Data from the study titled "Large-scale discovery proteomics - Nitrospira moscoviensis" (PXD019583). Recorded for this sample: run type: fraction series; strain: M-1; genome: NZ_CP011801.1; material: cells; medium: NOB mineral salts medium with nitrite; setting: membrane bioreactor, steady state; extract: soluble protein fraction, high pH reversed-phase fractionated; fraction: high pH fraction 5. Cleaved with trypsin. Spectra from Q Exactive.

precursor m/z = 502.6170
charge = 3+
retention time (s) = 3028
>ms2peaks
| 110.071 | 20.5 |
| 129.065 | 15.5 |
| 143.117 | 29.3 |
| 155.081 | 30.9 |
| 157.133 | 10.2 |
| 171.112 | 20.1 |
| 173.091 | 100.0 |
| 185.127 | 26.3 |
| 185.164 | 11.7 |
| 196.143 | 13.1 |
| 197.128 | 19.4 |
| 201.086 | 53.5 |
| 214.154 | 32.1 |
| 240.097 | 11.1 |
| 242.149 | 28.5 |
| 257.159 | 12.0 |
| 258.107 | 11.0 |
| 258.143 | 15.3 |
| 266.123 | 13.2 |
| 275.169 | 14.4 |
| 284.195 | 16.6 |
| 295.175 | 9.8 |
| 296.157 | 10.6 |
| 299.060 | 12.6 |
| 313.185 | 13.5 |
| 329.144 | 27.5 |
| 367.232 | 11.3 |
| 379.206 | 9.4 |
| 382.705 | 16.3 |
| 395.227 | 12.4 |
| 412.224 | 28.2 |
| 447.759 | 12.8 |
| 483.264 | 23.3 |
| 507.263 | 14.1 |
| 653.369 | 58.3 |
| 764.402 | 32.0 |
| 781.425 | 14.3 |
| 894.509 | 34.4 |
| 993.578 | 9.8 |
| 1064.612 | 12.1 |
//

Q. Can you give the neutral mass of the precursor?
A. 1504.829 Da, obtained as 3 × (m/z − 1.00728).

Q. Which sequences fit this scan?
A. AEQIAVLQGLAHQK
Probability: 99%

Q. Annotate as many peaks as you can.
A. 275.169 -> y2, 412.224 -> y3, 483.264 -> y4, 653.369 -> y6, 781.425 -> y7, 894.509 -> y8, 447.759 -> y8(2+), 993.578 -> y9, 1064.612 -> y10, 201.086 -> b2, 329.144 -> b3, 257.159 -> y2-H2O, 258.143 -> y2-NH3, 764.402 -> y7-NH3, 382.705 -> y7-NH3(2+), 173.091 -> a2, 143.117 -> int AV-CO, 157.133 -> int IA-CO, 171.112 -> int AV, 185.127 -> int IA, 214.154 -> int QI-CO, 240.097 -> int EQ-H2O, 242.149 -> int QI, 258.107 -> int EQ, 266.123 -> int HQ, 284.195 -> int IAV, 313.185 -> int QIA, 379.206 -> int GLAH, 110.071 -> immonium H

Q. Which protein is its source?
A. Metal-dependent carboxypeptidase (NITMOv2_0918, A0A0K2G9S9), residues 44 to 57.

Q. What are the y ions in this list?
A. y2, y3, y4, y6, y7, y8, y9 and y10.